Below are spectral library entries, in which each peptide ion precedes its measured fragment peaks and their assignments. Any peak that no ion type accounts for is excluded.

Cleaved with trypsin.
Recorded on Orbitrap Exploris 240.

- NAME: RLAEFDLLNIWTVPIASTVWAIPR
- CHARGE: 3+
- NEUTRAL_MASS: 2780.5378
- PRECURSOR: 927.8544
#m/z (Th), Int., label
159.092, 0.252, Imm-W
175.119, 0.126, y1
183.149, 0.189, int PI-CO
200.139, 0.058, int LN-CO
201.087, 0.043, int AE
201.123, 0.047, int TV
211.144, 0.085, int PI
228.134, 0.076, int LN
272.172, 0.124, y2
282.181, 0.042, int PIA
385.255, 0.039, y3
456.292, 0.034, y4
479.772, 0.052, b8(2+)
536.793, 0.082, b9(2+)
593.333, 0.083, b10(2+)
605.851, 0.051, y11(2+)
642.372, 0.095, y5
728.388, 0.044, b12-NH3(2+)
732.368, 0.086, b6
741.442, 0.037, y6
790.440, 0.046, y14-NH3(2+)
826.445, 0.041, b14-NH3(2+)
842.489, 0.052, y7
845.451, 0.162, b7
958.539, 0.115, b8
1000.561, 0.179, y9
1072.579, 0.340, b9
1113.639, 0.052, y10
1157.671, 0.055, a10
1185.658, 0.232, b10
1192.685, 0.039, y11-H2O
1210.694, 1.000, y11
1309.757, 0.076, y12
1371.735, 0.052, b11
1410.811, 0.085, y13
1454.787, 0.084, b12-H2O
1472.799, 0.038, b12
1543.865, 0.082, a13
1571.865, 0.081, b13
Conf.: 99%

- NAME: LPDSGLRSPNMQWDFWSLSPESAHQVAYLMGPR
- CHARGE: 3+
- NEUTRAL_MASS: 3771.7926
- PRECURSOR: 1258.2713
#m/z (Th), Int., label
159.091, 0.302, Imm-W
175.118, 0.135, y1
272.171, 0.074, y2
314.133, 0.068, int SPE
329.192, 0.078, y3
460.231, 0.123, y4
573.314, 0.084, y5
586.305, 0.216, y10(2+)
648.817, 0.072, b12(2+)
665.335, 0.124, y12(2+)
736.375, 0.124, y6
739.406, 0.078, b7
778.387, 0.661, y14(2+)
799.374, 0.284, b14(2+)
807.417, 0.273, y7
821.903, 0.326, y15(2+)
826.434, 0.067, b8
872.902, 0.135, b15(2+)
878.436, 0.125, y16(2+)
878.938, 0.147, y16(2+) iso1
906.488, 0.270, y8
921.951, 0.085, y17(2+)
922.456, 0.126, y17(2+) iso1
1000.453, 0.193, b17-H2O(2+)
1014.992, 0.071, y18(2+)
1015.496, 0.124, y18(2+) iso1
1034.543, 0.364, y9
1088.531, 0.146, y19(2+)
1109.526, 0.066, b19(2+)
1149.880, 0.116, y30(3+)
1168.569, 0.102, b11
1171.613, 0.239, y10
1239.086, 0.073, y21(2+)
1242.654, 0.172, y11
1252.265, 0.085, p-H2O(3+)
1252.602, 0.285, p-NH3(3+)
1296.643, 0.224, b12
1329.665, 0.139, y12
1330.670, 0.145, y12 iso1
1458.737, 0.144, y13
1482.706, 0.095, b13
1483.696, 0.118, b26(2+)
1555.769, 1.000, y14
1597.734, 0.266, b14
1642.800, 0.410, y15
1643.796, 0.489, y28-NH3(2+)
1744.807, 0.117, b15
1755.880, 0.095, y16
1756.871, 0.133, y16 iso1
1842.912, 0.140, y17
1843.928, 0.193, y17 iso1
1930.861, 0.068, b16
2130.992, 0.069, b18
2218.011, 0.089, b19
Conf.: 99%

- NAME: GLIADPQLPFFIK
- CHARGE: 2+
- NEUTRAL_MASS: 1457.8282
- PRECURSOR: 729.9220
#m/z (Th), Int., label
171.113, 0.225, b2
260.197, 0.043, y2
284.197, 0.288, b3
300.155, 0.145, int IAD
327.238, 0.029, a4
339.203, 0.173, int PQL
341.145, 0.053, int DPQ
355.234, 0.059, b4
392.196, 0.221, int PFF
407.265, 0.086, y3
442.265, 0.040, a5
454.228, 0.059, int DPQL
470.260, 0.040, b5
495.295, 0.205, y8(2+)
505.280, 0.129, int LPFF
554.332, 0.046, y4
583.325, 0.059, int PQLPF
651.387, 0.844, y5
764.470, 0.193, y6
875.505, 0.031, y7-NH3
892.532, 0.046, y7
989.582, 1.000, y8
1104.609, 0.239, y9
1175.645, 0.246, y10
1288.739, 0.035, y11
Conf.: 99%

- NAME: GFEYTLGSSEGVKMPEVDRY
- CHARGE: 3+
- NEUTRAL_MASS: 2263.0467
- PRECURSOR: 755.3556
#m/z (Th), Int., label
177.102, 1.000, a2
205.097, 0.494, b2
286.138, 0.139, int EGV
334.141, 0.228, b3
338.184, 0.159, y2
748.852, 0.117, y13(2+)
777.366, 0.448, y14(2+)
778.372, 0.878, y6
833.912, 0.326, y15(2+)
884.431, 0.342, y16(2+)
909.415, 0.445, y7
965.964, 0.210, y17(2+)
1019.507, 0.130, y8-H2O
1037.512, 0.260, y8
1193.605, 0.239, y10
1553.742, 0.167, y14
Conf.: 99%